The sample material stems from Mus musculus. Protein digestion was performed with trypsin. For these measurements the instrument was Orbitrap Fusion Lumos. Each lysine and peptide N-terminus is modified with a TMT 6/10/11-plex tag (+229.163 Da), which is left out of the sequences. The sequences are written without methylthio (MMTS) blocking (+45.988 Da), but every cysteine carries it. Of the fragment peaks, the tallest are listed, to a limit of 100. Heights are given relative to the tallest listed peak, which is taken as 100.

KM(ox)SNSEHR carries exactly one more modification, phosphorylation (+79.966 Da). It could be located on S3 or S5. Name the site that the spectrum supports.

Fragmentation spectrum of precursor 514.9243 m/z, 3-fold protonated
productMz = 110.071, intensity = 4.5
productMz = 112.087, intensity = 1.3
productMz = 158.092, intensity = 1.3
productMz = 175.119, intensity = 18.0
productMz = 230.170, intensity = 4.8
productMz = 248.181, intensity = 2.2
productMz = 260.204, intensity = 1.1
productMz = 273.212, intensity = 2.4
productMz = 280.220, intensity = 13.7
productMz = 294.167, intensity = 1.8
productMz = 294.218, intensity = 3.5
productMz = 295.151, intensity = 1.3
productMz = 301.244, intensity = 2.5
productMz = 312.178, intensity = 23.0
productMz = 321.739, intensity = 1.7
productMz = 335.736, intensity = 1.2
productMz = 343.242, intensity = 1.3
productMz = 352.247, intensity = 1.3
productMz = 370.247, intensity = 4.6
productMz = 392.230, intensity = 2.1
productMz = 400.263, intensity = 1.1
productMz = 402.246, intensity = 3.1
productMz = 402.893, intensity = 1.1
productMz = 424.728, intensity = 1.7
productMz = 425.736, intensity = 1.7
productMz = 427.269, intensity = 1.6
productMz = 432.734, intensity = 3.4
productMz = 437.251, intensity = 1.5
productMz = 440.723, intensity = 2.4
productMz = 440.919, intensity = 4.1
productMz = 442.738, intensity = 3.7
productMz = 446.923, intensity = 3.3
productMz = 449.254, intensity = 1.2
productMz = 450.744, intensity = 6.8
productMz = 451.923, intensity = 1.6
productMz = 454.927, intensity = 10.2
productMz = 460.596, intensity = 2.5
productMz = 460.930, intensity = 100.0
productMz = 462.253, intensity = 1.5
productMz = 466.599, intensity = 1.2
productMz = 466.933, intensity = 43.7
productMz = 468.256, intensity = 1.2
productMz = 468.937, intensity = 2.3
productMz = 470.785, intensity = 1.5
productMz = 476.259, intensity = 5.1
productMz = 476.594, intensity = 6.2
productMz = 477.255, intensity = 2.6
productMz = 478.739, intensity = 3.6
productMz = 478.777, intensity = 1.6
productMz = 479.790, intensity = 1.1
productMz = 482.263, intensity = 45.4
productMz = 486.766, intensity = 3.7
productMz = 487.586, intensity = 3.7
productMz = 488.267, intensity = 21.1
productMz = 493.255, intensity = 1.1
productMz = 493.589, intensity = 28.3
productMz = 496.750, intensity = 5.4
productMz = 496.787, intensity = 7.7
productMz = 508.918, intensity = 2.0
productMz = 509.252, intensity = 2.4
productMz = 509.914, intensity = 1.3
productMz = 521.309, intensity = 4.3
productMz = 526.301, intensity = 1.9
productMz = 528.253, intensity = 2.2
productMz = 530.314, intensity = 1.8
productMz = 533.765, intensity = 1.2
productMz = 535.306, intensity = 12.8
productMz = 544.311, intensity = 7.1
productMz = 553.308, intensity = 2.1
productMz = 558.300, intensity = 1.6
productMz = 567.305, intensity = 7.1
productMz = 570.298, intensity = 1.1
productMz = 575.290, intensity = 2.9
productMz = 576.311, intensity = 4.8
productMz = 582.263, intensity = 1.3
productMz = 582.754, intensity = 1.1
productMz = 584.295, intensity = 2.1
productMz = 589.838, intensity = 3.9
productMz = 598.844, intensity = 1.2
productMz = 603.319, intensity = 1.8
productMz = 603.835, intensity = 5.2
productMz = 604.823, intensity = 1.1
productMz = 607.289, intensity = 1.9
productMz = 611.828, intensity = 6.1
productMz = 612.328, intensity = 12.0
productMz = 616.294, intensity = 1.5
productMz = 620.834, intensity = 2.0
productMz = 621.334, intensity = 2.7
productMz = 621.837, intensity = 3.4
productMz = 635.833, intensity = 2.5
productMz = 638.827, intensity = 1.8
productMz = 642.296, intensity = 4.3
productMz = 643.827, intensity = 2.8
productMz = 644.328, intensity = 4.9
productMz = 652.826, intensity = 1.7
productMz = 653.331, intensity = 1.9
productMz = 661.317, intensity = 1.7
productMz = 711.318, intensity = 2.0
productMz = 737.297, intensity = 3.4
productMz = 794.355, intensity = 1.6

The ions y4 at 528.253 and y5 at 642.296 fit S3 and not S5. S3 is the modified position, so the peptide reads KM(ox)S(ph)NSEHR.

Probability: 0.99
Explained peaks:
110.071 imm H
112.087 imm R-NH3
158.092 y1-NH3
175.119 y1
230.170 tag ion
294.167 y2-H2O
294.218 b1++
295.151 y2-NH3
312.178 y2
402.246 b3-H3PO4++
482.263 precursor-H3PO4+++
493.589 precursor-CH4SO+++
508.918 precursor-H2O+++
509.252 precursor-NH3+++
528.253 y4
567.305 b6-H3PO4++
607.289 b6-H2O++
616.294 b6++
635.833 b7-H3PO4++
642.296 y5
711.318 y6-H3PO4